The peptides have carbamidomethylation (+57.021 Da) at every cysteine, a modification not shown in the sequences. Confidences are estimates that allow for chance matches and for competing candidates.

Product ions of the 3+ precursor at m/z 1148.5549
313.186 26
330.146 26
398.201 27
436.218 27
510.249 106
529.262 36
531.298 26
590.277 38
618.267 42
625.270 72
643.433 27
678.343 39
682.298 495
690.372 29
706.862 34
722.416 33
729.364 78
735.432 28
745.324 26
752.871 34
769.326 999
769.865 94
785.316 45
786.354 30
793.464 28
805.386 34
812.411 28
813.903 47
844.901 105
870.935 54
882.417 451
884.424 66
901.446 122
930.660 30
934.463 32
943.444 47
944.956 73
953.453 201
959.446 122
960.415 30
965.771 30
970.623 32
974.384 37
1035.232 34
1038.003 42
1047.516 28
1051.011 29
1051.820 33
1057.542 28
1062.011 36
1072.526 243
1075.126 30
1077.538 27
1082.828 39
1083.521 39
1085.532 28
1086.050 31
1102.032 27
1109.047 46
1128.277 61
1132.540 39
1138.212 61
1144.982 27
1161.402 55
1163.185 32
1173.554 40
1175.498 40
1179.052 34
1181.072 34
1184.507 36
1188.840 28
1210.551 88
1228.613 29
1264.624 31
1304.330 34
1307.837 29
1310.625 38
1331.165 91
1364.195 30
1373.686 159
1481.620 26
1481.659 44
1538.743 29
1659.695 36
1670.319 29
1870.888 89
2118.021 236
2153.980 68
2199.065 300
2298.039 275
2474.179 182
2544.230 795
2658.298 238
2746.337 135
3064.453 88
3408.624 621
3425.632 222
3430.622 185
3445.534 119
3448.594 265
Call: LPDTPASM[Oxidation]YISITGEEIAQTVEQAISGDFMGR - 90%
Calculated mass: 3442.6272 Da | Intensity explained: 42% | Bond coverage: 9 of 31 | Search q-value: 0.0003 | Measured neutral mass: 3442.643 Da
Annotated peaks: 313.19: int(IAQ), 510.25: y4, 625.27: y5, 682.30: y6, 769.33: y7, 769.87: y14++, 805.39: y15++, 882.42: y8, 953.45: y9, 1210.55: y11, 1538.74: y14, 2118.02: b20-NH3, 2474.18: b23-NH3, 2544.23: b24-H2O, 2658.30: b25-NH3, 3064.45: b29-NH3

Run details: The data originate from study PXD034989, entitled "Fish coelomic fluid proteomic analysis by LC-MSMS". Proteins were cut into peptides with trypsin. Mass spectrometer used: timsTOF Pro.